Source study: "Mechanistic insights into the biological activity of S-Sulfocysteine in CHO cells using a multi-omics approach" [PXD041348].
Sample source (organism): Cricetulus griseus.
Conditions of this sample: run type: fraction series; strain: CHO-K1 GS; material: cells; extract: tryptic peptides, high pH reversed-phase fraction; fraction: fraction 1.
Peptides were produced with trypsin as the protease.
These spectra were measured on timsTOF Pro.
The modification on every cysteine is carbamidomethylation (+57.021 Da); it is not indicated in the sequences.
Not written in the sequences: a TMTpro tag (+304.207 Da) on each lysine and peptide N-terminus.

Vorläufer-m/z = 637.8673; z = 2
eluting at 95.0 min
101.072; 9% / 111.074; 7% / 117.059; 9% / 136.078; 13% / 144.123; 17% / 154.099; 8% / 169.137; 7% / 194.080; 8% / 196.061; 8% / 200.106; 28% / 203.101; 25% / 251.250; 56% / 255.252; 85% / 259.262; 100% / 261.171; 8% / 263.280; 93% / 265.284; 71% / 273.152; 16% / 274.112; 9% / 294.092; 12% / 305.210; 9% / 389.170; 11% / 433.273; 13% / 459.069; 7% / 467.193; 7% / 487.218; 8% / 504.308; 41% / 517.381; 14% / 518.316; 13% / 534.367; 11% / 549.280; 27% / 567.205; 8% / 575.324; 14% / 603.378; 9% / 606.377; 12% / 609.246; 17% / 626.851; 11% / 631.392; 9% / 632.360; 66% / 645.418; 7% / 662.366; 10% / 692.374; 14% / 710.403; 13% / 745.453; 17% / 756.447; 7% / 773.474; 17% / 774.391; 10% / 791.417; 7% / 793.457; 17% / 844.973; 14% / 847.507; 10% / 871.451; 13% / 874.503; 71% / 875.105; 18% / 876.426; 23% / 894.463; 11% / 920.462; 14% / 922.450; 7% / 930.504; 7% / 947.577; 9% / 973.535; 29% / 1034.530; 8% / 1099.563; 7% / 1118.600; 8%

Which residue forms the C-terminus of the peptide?
Serine [S].

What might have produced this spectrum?
QAQIEVVPS
Confidence in the match: confident

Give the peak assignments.
* 101.072 = imm Q
* 203.101 = y2
* 433.273 = b1
* 504.308 = b2
* 632.360 = b3
* 745.453 = b4
* 874.503 = b5

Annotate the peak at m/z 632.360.
That's b3 at m/z 632.360, in other words the first 3 residues (QAQ), charge 1+.

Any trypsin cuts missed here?
No.

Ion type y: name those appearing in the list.
y2.

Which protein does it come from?
Large ribosomal subunit protein uL11 (LOC100768480, A0A9J7H6B4), residues 100 to 108; it is shared, with other genes numbering 5.